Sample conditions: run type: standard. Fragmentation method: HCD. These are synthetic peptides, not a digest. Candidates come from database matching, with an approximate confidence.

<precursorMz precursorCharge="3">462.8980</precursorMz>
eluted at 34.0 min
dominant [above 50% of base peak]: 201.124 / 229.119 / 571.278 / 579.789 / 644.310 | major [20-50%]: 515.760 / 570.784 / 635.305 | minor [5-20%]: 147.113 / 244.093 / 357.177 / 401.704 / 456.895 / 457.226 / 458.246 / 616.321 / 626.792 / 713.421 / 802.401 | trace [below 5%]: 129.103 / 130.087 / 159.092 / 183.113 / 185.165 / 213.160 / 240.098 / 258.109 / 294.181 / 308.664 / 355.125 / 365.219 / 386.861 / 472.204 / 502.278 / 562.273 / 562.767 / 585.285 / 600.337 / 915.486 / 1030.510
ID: VEQDLWNHAFK (almost certain)
Modified residues: none; Chemical formula: C64H91N17O18; Share of listed intensity explained: 95%
Annotated peaks: {"y1": 147.113, "y2": 294.181, "y3": 365.219, "y3++": 183.113, "y4": 502.278, "y5": 616.321, "y5++": 308.664, "y6": 802.401, "y6++": 401.704, "y7": 915.486, "y7++": 458.246, "y8": 1030.510, "y8++": 515.760, "y9++": 579.789, "y9+++": 386.861, "y10++": 644.310, "b2": 229.119, "b3": 357.177, "b4": 472.204, "b5": 585.285, "y1-H2O": 129.103, "y1-NH3": 130.087, "y9-H2O++": 570.784, "y9-NH3++": 571.278, "y10-H2O++": 635.305, "a2": 201.124, "p-H2O+++": 456.895, "p-NH3+++": 457.226, "internal EQ-H2O": 240.098, "internal QD": 244.093, "internal EQ": 258.109, "immonium W": 159.092}